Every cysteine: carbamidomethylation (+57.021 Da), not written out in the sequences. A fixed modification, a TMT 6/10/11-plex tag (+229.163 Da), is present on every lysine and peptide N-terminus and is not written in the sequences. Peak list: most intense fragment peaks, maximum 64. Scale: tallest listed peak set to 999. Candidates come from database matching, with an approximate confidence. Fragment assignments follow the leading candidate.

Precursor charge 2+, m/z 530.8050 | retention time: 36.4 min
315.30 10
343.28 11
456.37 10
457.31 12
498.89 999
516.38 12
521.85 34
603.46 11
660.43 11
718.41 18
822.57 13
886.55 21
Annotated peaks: 343.28 b1; 456.37 b2; 603.46 b3; 660.43 b4; 886.55 b6; 315.30 a1; 521.85 precursor-H2O++
Putative peptide: ILM[Oxidation]GPER
Reliability: 0.90
Formula: C43[13C]4H82N11[15N]O13S | Calculated mass: 1059.5950 Da | Matched intensity: 9% | Backbone bonds with an ion: 5 of 6 | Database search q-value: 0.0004 | Protein's organism: Homo sapiens | Precursor neutral mass: 1059.595 Da | Residues whose order the peaks leave open: P5-E6

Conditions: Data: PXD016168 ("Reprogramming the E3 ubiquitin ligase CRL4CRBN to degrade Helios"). The origin of the sample is Homo sapiens. Conditions of this sample: run type: fraction series; strain: Jurkat; material: cells; health: T-cell acute lymphoblastic leukemia cell line; time: 4 hours; tmt channels: vehicle (DMSO) x3, ALV1 1 µM, ALV2 1 µM; fraction: 11. Protein cleavage by trypsin. Acquisition: CID on Orbitrap Fusion Lumos. Fragment masses are of low resolution, good to about 0.5 m/z.